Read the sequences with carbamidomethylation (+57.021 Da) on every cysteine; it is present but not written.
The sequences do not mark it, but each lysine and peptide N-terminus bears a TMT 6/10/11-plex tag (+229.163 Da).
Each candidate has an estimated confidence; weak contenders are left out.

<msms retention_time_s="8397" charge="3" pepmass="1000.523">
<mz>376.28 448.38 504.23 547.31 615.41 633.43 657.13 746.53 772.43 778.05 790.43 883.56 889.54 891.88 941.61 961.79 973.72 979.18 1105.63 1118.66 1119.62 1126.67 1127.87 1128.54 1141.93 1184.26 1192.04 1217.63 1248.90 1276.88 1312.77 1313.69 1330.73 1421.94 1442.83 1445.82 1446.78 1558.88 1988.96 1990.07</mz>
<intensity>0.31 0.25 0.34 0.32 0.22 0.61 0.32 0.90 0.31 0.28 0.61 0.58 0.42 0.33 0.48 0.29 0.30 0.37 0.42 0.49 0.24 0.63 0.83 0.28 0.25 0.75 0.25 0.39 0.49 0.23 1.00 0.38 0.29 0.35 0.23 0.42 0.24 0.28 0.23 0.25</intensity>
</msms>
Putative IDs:
1. FAVQDVNDVLDLEWDQHLEQK	very strong
Modified residues: only the fixed ones | Calculated monoisotopic mass: 2998.5442 Da | Backbone bonds with an ion: 17 of 20 | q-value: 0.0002 | Observed mass: 2998.547 Da | Order not fixed by the main ion series: F1-A2, Q4-D5, N7-D8
Identified fragments: {"y(1)+ +K": 376.28, "y(2)+ +Q": 504.23, "y(3)+ +E": 633.43, "y(4)+ +L": 746.53, "y(5)+ +H": 883.56, "y(7)+ +DQ": 1126.67, "y(8)+ +W": 1312.77, "y(10)++ +LE": 778.05, "y(12)++ +LD": 891.88, "y(13)++ +V": 941.61, "y(16)++ +VND": 1105.63, "y(19)++ +VQD": 1276.88, "b(2)+ +FA": 448.38, "b(3)+ +V": 547.31, "b(5)+ +QD": 790.43, "b(6)+ +V": 889.54, "b(8)+ +ND": 1118.66, "b(9)+ +V": 1217.63, "b(10)+ +L": 1330.73, "b(11)+ +D": 1445.82, "b(12)+ +L": 1558.88, "b(15)+ +EWD": 1988.96, "b(17)++ +QH": 1127.87, "b(18)++ +L": 1184.26, "b(19)++ +E": 1248.90, "y(3)-H2O+": 615.41, "b(5)-H2O+": 772.43, "b(10)-H2O++ or y(8)++": 657.13, "b(8)+ isotope": 1119.62, "y(8)+ isotope": 1313.69, "b(11)+ isotope": 1446.78, "b(15)+ isotope": 1990.07}

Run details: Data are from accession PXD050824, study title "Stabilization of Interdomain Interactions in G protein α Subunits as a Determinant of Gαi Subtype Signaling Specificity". Taxon: Homo sapiens. Proximity-labeling proteomics compared the interaction partners of the closely related G protein subunits Gαi1 and Gαi2 to explain why Gαi1 engages targets such as PDZ-RhoGEF more strongly. Labeled proteins were digested on bead, multiplexed with TMT 11-plex and fractionated, so each run mixes all conditions. Protease used: trypsin. Spectra from Orbitrap Fusion, fragmentation method CID. Fragment tolerance: 0.5 m/z.